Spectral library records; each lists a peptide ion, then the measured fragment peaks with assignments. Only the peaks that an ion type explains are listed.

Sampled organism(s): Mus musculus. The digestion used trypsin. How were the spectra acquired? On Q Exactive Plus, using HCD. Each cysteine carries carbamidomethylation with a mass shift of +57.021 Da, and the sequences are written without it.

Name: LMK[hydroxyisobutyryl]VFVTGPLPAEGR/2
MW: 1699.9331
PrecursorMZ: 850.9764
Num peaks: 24
120.081 14 F immonium
175.119 12 y1
217.137 15 a2
232.141 14 y2
245.130 8 b2
247.145 7 int VF
286.212 16 int K[hydroxyisobutyryl]V-CO
298.142 8 int PAE
314.206 12 int K[hydroxyisobutyryl]V
346.179 10 int MK[hydroxyisobutyryl]
441.252 6 b3-H2O
445.251 8 int MK[hydroxyisobutyryl]V
459.263 70 b3
512.249 16 y5-NH3
529.275 22 y5
558.331 7 b4
722.383 7 y7-NH3
739.415 23 y7
796.439 49 y8
897.485 66 y9
996.552 47 y10
1143.618 100 y11
1242.687 41 y12
1456.814 7 y13
Confidence: 90%